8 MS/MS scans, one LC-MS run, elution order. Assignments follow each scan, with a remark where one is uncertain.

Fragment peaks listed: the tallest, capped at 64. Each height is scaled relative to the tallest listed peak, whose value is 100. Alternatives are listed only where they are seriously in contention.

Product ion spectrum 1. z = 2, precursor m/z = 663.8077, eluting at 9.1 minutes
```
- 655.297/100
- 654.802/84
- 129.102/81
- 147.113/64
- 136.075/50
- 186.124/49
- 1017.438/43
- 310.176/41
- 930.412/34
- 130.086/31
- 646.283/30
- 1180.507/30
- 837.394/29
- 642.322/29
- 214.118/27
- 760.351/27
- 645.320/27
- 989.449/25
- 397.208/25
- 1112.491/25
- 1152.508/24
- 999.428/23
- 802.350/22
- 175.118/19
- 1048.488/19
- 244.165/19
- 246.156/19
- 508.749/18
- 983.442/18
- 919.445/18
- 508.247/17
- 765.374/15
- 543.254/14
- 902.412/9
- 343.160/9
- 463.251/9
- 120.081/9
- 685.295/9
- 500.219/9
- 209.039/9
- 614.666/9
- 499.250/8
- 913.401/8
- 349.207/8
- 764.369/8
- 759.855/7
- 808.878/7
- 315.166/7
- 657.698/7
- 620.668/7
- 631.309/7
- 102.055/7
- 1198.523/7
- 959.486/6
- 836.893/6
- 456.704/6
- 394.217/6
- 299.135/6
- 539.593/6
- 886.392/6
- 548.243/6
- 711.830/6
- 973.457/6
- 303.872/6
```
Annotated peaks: 102.055 [immonium E] | 129.102 [y1-18] | 130.086 [y1-17] | 136.075 [immonium Y] | 147.113 [y1] | 310.176 [y2] | 397.208 [y3] | 456.704 [b7-18^2+] | 500.219 [b8-18^2+] | 508.247 [y4-17] | 543.254 [b4] | 642.322 [b5] | 654.802 [precursor-18^2+] | 655.297 [precursor-17^2+] | 685.295 [y5] | 802.350 [b6] | 902.412 [a7] | 913.401 [y7] | 930.412 [b7] | 989.449 [a8] | 999.428 [b8-18] | 1017.438 [b8] | 1152.508 [a9] | 1180.507 [b9]
Candidates, best first:
- QRQ[Deamidated]EVC[Carbamidomethyl]QSYK (about even)
- Q[Deamidated]RQEVC[Carbamidomethyl]QSYK (about even)
Same sequence; the site is what is uncertain.

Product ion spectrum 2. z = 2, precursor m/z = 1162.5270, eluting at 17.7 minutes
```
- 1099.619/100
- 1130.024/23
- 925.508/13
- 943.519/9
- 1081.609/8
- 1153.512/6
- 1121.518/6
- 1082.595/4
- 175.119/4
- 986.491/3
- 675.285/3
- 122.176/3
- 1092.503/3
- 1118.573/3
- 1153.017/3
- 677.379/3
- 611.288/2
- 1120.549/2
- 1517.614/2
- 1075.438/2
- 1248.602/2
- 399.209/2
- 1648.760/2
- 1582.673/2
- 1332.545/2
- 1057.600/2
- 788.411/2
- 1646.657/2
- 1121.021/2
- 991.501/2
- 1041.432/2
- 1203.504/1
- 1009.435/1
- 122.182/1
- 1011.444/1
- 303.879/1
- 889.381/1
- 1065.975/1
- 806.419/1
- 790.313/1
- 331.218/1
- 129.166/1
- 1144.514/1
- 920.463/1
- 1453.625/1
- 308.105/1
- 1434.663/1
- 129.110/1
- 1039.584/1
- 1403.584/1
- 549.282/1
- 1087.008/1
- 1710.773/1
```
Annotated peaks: 175.119 [y1] | 399.209 [y3] | 549.282 [b4] | 611.288 [y5-64] | 675.285 [y5] | 677.379 [b5] | 788.411 [b6-18] | 790.313 [y6] | 806.419 [b6] | 889.381 [y7] | 920.463 [b7] | 991.501 [b8] | 1009.435 [y17-64^2+] | 1011.444 [y9-64] | 1041.432 [y17^2+] | 1075.438 [y9] | 1120.549 [b9] | 1130.024 [precursor-64^2+] | 1153.017 [precursor-18^2+] | 1153.512 [precursor-17^2+] | 1203.504 [y10] | 1248.602 [b10] | 1332.545 [y11] | 1403.584 [y12] | 1434.663 [b12] | 1453.625 [y13-64] | 1517.614 [y13] | 1582.673 [y14-64] | 1646.657 [y14] | 1648.760 [b14] | 1710.773 [y15-64]
Candidates, best first:
- KLC[Carbamidomethyl]FKENAEQGEVDM[Oxidation]ESHR with an M+1 precursor (almost certain)
Modifications: carbamidomethylation on C3 and oxidation on M15
Elemental formula: C95H151N29O35S2

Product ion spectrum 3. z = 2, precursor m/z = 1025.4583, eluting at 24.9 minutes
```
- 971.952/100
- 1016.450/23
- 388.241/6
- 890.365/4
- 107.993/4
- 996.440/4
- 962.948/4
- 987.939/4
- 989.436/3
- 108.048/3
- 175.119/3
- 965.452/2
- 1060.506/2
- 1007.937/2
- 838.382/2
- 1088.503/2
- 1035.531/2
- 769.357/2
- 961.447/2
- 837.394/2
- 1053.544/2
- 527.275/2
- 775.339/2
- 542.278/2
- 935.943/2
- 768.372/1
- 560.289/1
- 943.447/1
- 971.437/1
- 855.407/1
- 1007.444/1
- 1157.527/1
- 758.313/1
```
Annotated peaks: 175.119 [y1] | 388.241 [y3] | 542.278 [y5-18] | 560.289 [y5] | 758.313 [b8-17] | 775.339 [b8] | 890.365 [b9] | 987.939 [y18-18^2+] | 989.436 [b10] | 1016.450 [precursor-18^2+] | 1060.506 [a11] | 1088.503 [b11]
Candidates, best first:
- GVSGSC[Carbamidomethyl]NIDVVC[Carbamidomethyl]P[Oxidation]EGDGRR (less likely)

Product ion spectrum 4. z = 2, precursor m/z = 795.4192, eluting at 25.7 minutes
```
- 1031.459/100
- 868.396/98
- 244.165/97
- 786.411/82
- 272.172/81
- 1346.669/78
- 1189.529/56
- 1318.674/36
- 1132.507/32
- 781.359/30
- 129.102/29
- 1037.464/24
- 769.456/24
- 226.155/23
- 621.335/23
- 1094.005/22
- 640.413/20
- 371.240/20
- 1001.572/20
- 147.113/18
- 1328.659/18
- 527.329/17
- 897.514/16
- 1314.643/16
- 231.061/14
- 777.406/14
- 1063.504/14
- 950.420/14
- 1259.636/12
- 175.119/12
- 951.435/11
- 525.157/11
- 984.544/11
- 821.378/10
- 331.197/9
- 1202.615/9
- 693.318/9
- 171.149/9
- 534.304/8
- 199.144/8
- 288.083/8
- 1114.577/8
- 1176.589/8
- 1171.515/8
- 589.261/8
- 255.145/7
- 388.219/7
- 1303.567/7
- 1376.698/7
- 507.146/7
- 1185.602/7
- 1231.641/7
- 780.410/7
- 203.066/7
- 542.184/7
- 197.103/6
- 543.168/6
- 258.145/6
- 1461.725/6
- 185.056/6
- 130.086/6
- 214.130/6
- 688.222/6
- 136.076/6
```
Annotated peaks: 129.102 [y1-18] | 130.086 [y1-17] | 147.113 [y1] | 197.103 [b2-17] | 214.130 [b2] | 226.155 [y2-18] | 244.165 [y2] | 331.197 [y3] | 388.219 [y4] | 527.329 [b5] | 589.261 [y5-17] | 640.413 [b6] | 693.318 [y6] | 769.456 [b7] | 786.411 [precursor-18^2+] | 821.378 [y7] | 897.514 [b8] | 950.420 [y8] | 984.544 [b9] | 1063.504 [y9] | 1176.589 [y10] | 1202.615 [b10] | 1231.641 [a11] | 1259.636 [b11] | 1318.674 [a12] | 1328.659 [b12-18] | 1346.669 [b12] | 1376.698 [y12]
Candidates, best first:
- GRTVIIEQSW[Dioxidation]GSPK (highly likely)
Modifications: dioxidation on W10
Elemental formula: C69H112N20O23

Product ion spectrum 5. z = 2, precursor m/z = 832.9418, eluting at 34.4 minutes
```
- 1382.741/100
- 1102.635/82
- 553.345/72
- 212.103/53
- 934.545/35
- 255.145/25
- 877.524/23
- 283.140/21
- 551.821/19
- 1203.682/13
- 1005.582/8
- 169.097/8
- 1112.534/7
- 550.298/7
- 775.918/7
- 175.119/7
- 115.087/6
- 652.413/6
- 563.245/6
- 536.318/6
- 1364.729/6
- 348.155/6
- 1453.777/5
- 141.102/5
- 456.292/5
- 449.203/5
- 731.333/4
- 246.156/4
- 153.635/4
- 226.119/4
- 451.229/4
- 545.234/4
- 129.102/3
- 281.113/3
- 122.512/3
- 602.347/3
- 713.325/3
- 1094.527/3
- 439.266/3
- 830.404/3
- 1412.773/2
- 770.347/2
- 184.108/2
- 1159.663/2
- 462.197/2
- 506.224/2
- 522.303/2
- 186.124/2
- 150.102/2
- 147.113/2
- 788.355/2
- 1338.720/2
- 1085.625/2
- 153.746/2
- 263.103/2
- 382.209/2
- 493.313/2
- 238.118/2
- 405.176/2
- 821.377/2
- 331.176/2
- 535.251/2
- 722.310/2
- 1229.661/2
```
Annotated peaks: no assignments
Candidates, best first: no reliable match

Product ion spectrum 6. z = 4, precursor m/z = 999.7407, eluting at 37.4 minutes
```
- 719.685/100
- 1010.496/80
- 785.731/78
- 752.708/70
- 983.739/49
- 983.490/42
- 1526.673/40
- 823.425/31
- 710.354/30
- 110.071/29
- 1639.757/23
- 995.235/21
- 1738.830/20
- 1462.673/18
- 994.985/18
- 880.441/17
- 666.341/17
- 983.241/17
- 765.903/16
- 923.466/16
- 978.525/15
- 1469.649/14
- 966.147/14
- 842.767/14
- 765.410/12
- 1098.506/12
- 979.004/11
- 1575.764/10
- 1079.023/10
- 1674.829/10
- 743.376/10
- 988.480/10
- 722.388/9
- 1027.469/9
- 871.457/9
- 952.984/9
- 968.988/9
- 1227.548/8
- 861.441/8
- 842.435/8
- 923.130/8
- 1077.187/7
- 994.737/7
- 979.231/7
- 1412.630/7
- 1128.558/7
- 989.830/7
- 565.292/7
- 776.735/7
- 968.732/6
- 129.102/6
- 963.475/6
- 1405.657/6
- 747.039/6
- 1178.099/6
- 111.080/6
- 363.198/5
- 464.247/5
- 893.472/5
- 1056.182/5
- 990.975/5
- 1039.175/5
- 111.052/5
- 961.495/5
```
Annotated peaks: 110.071 [immonium H] | 363.198 [y3] | 464.247 [y4] | 565.292 [y5] | 666.341 [y6] | 719.685 [b19^3+] | 722.388 [b13^2+] | 752.708 [b20^3+] | 765.410 [y7] | 765.903 [b14^2+] | 785.731 [b21^3+] | 823.425 [b22^3+] | 842.435 [b23^3+] | 842.767 [b23^3+ isotope] | 861.441 [b24^3+] | 871.457 [b16^2+] | 880.441 [y8] | 923.130 [b26^3+] | 923.466 [b26^3+ isotope] | 952.984 [b17^2+] | 963.475 [y9-64] | 966.147 [b27^3+] | 983.241 [precursor-64^4+] | 983.490 [precursor-64^4+ isotope] | 983.739 [precursor-64^4+ 2nd isotope] | 989.830 [b28^3+] | 994.737 [precursor-18^4+] | 994.985 [precursor-17^4+] | 995.235 [precursor-17^4+ isotope] | 1010.496 [b18^2+] | 1027.469 [y9] | 1077.187 [b30^3+] | 1079.023 [b19^2+] | 1098.506 [y10] | 1128.558 [b20^2+] | 1178.099 [b21^2+] | 1227.548 [y11] | 1405.657 [y14-64] | 1412.630 [y13] | 1462.673 [y15-64] | 1469.649 [y14] | 1526.673 [y15] | 1575.764 [y16-64] | 1639.757 [y16] | 1674.829 [y17-64] | 1738.830 [y17]
Candidates, best first:
- TFRTERPVNSAALSPNYDHVVLGGGQEAM[Oxidation]DVTTTSTR with an M+2 precursor (almost certain)
Modifications: oxidation on M29
Elemental formula: C168H269N51O60S

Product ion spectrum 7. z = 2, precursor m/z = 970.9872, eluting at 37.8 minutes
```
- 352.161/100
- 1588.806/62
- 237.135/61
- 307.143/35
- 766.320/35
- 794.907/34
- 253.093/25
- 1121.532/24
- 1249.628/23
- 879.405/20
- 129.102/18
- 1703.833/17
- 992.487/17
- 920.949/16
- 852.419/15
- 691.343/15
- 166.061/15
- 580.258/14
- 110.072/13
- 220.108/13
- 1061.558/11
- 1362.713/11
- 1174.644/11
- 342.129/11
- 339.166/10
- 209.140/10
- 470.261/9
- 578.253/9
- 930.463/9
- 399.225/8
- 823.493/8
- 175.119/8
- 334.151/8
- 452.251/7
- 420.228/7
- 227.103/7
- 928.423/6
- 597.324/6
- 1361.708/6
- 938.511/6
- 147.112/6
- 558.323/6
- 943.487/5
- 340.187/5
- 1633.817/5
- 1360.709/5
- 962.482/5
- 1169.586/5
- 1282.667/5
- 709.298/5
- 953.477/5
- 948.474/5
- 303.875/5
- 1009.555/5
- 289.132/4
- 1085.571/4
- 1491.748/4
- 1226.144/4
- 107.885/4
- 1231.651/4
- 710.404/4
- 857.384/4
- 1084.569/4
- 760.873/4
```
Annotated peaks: 110.072 [immonium H] | 129.102 [y1-18] | 147.112 [y1] | 209.140 [a2] | 227.103 [int. PE] | 237.135 [b2] | 253.093 [int. HD] | 289.132 [y2-18] | 307.143 [y2] | 334.151 [b3-18] | 340.187 [int. PEI] | 342.129 [int. DPE] | 352.161 [b3] | 420.228 [y3] | 578.253 [b5] | 580.258 [y4] | 597.324 [int. PEIKE] | 691.343 [b6] | 709.298 [y5] | 710.404 [int. PEIKEI] | 760.873 [b13^2+] | 766.320 [y6] | 794.907 [y13^2+] | 852.419 [y14^2+] | 879.405 [y7] | 920.949 [y15^2+] | 930.463 [b8-18] | 948.474 [b8] | 992.487 [y8] | 1061.558 [b9] | 1121.532 [y9] | 1174.644 [b10] | 1249.628 [y10] | 1360.709 [b12] | 1361.708 [b12 isotope] | 1362.713 [y11] | 1491.748 [y12] | 1588.806 [y13] | 1633.817 [b14] | 1703.833 [y14]
Candidates, best first:
- VHDPEIKEIIGEC[Carbamidomethyl]IC[Carbamidomethyl]K with an M+1 precursor (almost certain)
Modifications: carbamidomethylation on C13 and carbamidomethylation on C15
Elemental formula: C83H138N22O27S2

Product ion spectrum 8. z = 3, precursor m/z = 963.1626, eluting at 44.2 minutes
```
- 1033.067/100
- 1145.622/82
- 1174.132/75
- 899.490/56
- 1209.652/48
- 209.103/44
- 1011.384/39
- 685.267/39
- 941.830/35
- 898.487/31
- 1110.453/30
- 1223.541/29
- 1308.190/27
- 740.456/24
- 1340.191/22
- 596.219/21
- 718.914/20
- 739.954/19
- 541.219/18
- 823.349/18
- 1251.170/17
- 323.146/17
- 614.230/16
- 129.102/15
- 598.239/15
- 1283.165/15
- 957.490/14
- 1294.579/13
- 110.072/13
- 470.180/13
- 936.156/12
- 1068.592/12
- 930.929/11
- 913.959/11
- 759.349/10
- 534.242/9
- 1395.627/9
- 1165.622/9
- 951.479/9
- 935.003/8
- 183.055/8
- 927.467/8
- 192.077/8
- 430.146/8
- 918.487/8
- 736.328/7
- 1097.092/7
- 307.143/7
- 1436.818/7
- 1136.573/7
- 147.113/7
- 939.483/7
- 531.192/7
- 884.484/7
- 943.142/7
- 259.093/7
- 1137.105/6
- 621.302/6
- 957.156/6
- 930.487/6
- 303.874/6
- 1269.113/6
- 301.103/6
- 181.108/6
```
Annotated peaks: 110.072 [immonium H] | 181.108 [a2] | 209.103 [b2] | 259.093 [int. Q[Deamidated]E] | 323.146 [b3] | 470.180 [b4] | 534.242 [b6-64] | 541.219 [b5] | 598.239 [b6] | 718.914 [y12^2+] | 759.349 [b9-64] | 823.349 [b9] | 884.484 [y15^2+] | 935.003 [y16^2+] | 939.483 [y26^3+] | 941.830 [precursor-64^3+] | 957.156 [precursor-18^3+] | 957.490 [precursor-17^3+] | 1033.067 [y18^2+] | 1068.592 [y19^2+] | 1097.092 [y20^2+] | 1137.105 [y21-17^2+] | 1145.622 [y21^2+] | 1165.622 [y22-17^2+] | 1174.132 [y22^2+] | 1209.652 [y23^2+] | 1251.170 [y24-64^2+] | 1283.165 [y24^2+] | 1308.190 [y25-64^2+] | 1340.191 [y25^2+] | 1436.818 [y12]
Candidates, best first:
- AHNM[Oxidation]AGPGAPVTTTEPVTVQ[Deamidated]EILQRPR (about even)
- AHNM[Oxidation]AGPGAPVTTTEPVTVQEILQ[Deamidated]RPR (less likely)
Same sequence; the site is what is uncertain.

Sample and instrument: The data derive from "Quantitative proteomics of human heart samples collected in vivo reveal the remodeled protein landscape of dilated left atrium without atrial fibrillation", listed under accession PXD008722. The sample under study is from Homo sapiens. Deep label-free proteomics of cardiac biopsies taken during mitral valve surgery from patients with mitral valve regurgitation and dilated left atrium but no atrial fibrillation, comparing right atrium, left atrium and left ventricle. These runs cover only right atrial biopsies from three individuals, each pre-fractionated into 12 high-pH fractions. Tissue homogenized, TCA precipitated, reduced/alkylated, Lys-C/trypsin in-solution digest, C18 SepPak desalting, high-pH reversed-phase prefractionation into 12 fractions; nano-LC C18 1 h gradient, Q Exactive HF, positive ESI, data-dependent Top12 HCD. Conditions of this sample: material: right atrium biopsy; clinical group: mitral valve regurgitation; fraction: 7. The proteins had been digested by trypsin. The peptide ions were fragmented by HCD.